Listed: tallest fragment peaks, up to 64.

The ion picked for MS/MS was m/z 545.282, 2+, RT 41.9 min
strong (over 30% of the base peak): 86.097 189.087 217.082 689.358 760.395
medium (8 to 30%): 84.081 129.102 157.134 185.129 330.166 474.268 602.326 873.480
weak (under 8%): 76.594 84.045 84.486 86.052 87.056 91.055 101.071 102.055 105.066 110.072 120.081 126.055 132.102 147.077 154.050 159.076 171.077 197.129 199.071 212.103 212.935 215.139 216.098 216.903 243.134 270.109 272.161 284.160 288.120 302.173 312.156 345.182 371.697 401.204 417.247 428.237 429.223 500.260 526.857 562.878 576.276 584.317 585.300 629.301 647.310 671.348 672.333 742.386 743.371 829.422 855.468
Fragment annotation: y1 +L = 132.10 | y3 +RE = 417.25 | y4 +G = 474.27 | y5 +Q = 602.33 | y6 +S = 689.36 | y6++ = 345.18 | y7 +A = 760.40 | y8 +I = 873.48 | b2 +SE = 217.08 | b3 +I = 330.17 | b4 +A = 401.20 | b8 = 829.42 | y2-H2O = 243.13 | y5-H2O = 584.32 | y5-NH3 = 585.30 | y6-H2O = 671.35 | y6-NH3 = 672.33 | y7-H2O = 742.39 | y7-NH3 = 743.37 | y7-H2O++ = 371.70 | y8-H2O = 855.47 | y8-H2O++ = 428.24 | b2-H2O = 199.07 | b3-H2O = 312.16 | a2 = 189.09 | a3 = 302.17 | int IA-CO = 157.13 | int AS = 159.08 | int IA = 185.13 | int SQ = 216.10 | int IAS = 272.16 | int SQGR = 429.22 | imm(E-H2O) = 84.05 | imm(L/I) = 86.10 | imm(Q) = 101.07 | imm(E) = 102.06
Peptide: SEIASQGREL, secure
Molecular formula: C44H76N14O18
Calculated monoisotopic mass: 1088.5462 Da
Backbone bonds with an ion: 8 of 9
From protein: Ufm1-specific protease 2 (UFSP2, Q9NUQ7)
Precursor neutral mass: 1088.549 Da

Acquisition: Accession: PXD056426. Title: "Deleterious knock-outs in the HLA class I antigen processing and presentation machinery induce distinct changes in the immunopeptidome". The specimen is from Homo sapiens. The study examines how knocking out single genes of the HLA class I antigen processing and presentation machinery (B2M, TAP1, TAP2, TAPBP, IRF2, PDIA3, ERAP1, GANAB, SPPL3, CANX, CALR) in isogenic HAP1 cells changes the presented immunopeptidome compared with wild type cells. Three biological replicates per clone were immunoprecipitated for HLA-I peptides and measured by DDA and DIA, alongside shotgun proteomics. Experimental condition: strain: HAP1; material: cultured cells; extract: HLA class I immunopeptides (W6/32 immunoprecipitation). Enzyme field: none; sample not digested. Peptides were fragmented with HCD and the spectra were recorded on Q Exactive HF.